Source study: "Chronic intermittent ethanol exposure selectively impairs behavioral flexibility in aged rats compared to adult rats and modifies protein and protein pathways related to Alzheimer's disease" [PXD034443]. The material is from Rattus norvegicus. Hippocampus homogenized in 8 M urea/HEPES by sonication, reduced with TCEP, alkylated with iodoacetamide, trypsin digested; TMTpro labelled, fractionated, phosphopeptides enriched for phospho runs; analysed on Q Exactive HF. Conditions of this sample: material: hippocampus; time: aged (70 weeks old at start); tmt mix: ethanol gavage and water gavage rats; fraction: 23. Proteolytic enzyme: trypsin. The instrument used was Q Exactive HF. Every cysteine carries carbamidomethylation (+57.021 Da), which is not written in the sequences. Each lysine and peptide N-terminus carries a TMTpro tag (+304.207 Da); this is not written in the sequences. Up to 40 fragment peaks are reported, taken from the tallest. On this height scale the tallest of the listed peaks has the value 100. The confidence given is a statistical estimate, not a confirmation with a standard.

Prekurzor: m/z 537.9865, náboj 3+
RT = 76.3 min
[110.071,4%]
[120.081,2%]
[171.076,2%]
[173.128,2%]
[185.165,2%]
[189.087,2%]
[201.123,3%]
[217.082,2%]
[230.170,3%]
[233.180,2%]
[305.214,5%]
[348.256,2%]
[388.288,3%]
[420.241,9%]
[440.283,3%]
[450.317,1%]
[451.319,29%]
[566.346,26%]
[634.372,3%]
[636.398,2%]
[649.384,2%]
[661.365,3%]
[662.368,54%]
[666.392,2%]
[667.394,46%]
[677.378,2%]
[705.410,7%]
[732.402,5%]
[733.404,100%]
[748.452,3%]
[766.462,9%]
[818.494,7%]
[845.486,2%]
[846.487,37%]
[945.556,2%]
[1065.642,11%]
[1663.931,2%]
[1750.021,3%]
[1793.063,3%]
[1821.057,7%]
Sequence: DLEALVTDK
Confidence in the match: 99%
Mods: only the fixed ones
Chemical formula: C59[13C]14H124N12[15N]4O23
Calculated mass: 1610.9376 Da
Mass error: +0.0 ppm
Matched intensity: 84%
Protein: Phosphoglucomutase-like protein 5 (Pgm5, D3ZVR9)
Protein positions: 449-457
Organism: Rattus norvegicus
Measured neutral mass: 1610.938 Da
Assigned peaks:
  173.128 int(VT-28)
  189.087 int(TD-28)
  201.123 int(VT)
  217.082 int(TD)
  305.214 tag ion
  420.241 b(1)
  451.319 y(1)
  566.346 y(2)
  634.372 a(3)
  649.384 y(3)-18
  662.368 b(3)
  667.394 y(3)
  705.410 a(4)
  733.404 b(4)
  748.452 y(4)-18
  766.462 y(4)
  818.494 a(5)
  846.487 b(5)
  945.556 b(6)